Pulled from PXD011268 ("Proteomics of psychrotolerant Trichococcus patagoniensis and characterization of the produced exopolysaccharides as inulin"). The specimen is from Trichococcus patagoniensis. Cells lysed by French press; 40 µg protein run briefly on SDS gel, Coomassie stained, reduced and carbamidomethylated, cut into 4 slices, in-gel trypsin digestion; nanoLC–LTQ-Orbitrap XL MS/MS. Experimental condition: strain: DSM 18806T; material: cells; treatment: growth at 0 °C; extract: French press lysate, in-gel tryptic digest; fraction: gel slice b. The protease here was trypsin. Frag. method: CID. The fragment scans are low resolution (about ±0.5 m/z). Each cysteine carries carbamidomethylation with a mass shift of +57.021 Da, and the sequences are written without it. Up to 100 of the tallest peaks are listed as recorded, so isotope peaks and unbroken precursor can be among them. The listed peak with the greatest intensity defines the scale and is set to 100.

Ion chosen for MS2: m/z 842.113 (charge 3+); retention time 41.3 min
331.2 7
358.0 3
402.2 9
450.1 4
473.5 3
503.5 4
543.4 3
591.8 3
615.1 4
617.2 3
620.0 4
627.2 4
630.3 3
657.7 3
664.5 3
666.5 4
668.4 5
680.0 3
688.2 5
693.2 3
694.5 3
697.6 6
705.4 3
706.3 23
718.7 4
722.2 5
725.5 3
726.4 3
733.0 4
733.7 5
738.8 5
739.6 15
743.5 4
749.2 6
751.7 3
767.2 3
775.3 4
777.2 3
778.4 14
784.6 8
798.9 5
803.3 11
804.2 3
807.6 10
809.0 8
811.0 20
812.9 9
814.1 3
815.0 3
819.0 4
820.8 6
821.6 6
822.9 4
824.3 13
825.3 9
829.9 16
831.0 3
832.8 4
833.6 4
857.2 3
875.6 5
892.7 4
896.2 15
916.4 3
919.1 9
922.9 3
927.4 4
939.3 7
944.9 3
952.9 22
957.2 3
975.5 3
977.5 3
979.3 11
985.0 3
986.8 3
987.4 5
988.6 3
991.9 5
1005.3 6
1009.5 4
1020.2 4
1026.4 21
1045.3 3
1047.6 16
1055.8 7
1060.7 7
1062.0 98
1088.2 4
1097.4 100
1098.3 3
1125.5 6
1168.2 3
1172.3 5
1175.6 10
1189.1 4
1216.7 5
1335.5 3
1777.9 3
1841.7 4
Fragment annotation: y3 331.2, y4 402.2, b13 2+ 739.6, b15 2+ 803.3, b17 2+ 896.2, b18 2+ 952.9, b19 2+ 1026.4, y11 1047.6, b20 2+ 1062.0, b21 2+ 1097.4
Top hit: EHVLSAREEELLAGAGEIFAAPSK
Chance of being right: 0.90
PTMs: none; Chemical formula: C111H178N30O37; Explained intensity: 40%; From protein: Oligopeptidase F (C8U37_10175, A0A2T5IR12); Neutral mass: 2523.317 Da; Order not shown by the fragments: E1-A13, G14-A15, G16-E17, P22-K24